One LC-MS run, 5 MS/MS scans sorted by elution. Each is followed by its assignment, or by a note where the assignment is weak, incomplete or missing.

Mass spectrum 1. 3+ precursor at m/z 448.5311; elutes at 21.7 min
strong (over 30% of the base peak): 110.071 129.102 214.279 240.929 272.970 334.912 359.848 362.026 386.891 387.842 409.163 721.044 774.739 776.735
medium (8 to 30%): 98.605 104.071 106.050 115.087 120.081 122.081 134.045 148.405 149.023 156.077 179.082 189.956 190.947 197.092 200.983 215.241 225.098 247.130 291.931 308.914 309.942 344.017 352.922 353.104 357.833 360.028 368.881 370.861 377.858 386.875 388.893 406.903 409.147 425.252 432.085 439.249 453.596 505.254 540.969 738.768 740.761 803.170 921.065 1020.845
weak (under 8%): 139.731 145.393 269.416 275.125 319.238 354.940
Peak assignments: none made
Peptide: unidentified

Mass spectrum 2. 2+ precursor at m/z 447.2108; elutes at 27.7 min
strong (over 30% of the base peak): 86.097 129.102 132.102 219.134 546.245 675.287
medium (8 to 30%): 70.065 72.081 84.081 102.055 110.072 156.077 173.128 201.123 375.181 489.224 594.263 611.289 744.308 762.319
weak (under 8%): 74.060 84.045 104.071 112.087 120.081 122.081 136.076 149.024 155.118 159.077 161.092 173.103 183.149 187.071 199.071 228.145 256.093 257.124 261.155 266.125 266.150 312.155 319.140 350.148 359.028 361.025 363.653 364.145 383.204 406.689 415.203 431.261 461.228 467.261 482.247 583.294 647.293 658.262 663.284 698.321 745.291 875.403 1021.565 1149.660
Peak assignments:
ion	m/z
y1 +L	132.102
y2 +S	219.134
b2 +RA	228.145
b3 +M(ox)	375.181
b4 +N	489.224
b5 +G	546.245
b6 +E	675.287
b7 +S	762.319
y2-H2O	201.123
b5-CH4SO	482.247
b6-CH4SO	611.289
b6-NH3	658.262
b7-CH4SO	698.321
b7-H2O	744.308
b7-NH3	745.291
a4	461.228
a6	647.293
int. GE-CO	159.077
int. GE	187.071
imm E-H2O	84.045
imm L/I	86.097
imm E	102.055
imm R-NH3	112.087
Peptide: RAM(ox)NGESL
Confidence: 0.95

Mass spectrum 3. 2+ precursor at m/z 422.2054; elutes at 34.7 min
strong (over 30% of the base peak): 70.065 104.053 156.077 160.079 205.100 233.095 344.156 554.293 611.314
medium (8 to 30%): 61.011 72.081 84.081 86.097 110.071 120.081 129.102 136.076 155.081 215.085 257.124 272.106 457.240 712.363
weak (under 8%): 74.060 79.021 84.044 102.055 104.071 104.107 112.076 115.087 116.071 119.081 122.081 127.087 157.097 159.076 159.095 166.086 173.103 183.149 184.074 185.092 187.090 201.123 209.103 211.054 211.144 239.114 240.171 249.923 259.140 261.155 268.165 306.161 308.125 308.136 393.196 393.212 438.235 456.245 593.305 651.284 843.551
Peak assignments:
ion	m/z
y1 +H	156.077
y2 +T	257.124
y3 +S	344.156
y4 +I	457.240
y5 +P	554.293
y6 +G	611.314
y6++	306.161
y7 +T	712.363
b2 +MT	233.095
y2-H2O	239.114
y6-H2O	593.305
b2-H2O	215.085
b3-H2O	272.106
a2	205.100
int. GP-CO	127.087
int. GP	155.081
int. TG	159.076
int. PI-CO	183.149
int. IS	201.123
int. PI	211.144
int. GPI	268.165
imm P	70.065
imm T	74.060
imm L/I	86.097
imm M	104.053
imm H	110.071
Peptide: MTGPISTH
Confidence: 0.99

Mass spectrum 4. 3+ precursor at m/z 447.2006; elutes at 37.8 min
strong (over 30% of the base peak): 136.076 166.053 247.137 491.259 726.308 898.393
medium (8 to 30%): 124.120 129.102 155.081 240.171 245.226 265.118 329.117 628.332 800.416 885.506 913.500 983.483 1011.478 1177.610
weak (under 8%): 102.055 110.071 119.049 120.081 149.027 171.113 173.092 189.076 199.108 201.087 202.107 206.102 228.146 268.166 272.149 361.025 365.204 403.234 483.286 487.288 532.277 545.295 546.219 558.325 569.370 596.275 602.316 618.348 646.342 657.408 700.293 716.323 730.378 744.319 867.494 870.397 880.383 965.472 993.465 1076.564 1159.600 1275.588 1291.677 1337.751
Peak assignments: none made
Peptide: unknown

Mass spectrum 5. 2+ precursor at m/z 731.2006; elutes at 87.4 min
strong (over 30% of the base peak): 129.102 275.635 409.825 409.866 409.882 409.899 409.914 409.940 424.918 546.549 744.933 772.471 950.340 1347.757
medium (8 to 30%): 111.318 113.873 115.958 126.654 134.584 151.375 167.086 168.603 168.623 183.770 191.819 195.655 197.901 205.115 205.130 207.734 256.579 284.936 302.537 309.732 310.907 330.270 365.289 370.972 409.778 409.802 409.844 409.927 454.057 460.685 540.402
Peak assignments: none made
Peptide: unidentified

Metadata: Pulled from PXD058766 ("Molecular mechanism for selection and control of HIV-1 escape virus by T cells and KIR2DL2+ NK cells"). Species in the dataset: Homo sapiens and Human immunodeficiency virus 1. The study examines how HLA-C*12:02-restricted CD8+ T cells select an HIV-1 Pol escape mutant (PolV472A) and how KIR2DL2+ NK cells recognise cells infected with it. HLA class I immunopeptidomes were profiled from CD4.221-C*12:02 cells infected with wild-type NL4-3 or the PolV472A mutant virus, each sample split into odd and even HPLC fraction pools. Data were acquired on peptides that had not been treated with a protease. MS instrument: Q Exactive HF.